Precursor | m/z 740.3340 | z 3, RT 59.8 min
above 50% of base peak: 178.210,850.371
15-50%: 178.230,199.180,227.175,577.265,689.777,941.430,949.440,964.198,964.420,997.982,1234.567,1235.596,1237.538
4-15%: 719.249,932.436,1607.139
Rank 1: QYYLGDK[GG]C[Carbamidomethyl]QVC[Carbamidomethyl]LESEGR, 90%
PTMs: a diglycine remnant of ubiquitin on K7, carbamidomethylation on C8 and carbamidomethylation on C11 | Error: +0.8 ppm | Bonds covered: 5 of 16 | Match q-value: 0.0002 | Protein's organism: Homo sapiens
Assigned peaks: [(577.265, "y5"), (850.371, "y7"), (949.440, "y8"), (964.420, "y15 2+"), (1237.538, "y10")]

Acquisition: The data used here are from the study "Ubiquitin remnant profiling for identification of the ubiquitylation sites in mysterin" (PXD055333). Organism(s): Homo sapiens. Recorded for this sample: strain: HEK293T; material: cells; genotype: mysterin RING finger and ATPase mutant (H4014N/K2426A/K2775A) overexpression; extract: K-ε-GG ubiquitin remnant peptide enrichment. The digesting enzyme was trypsin. The spectra come from Orbitrap Fusion Lumos, and fragmentation was by HCD.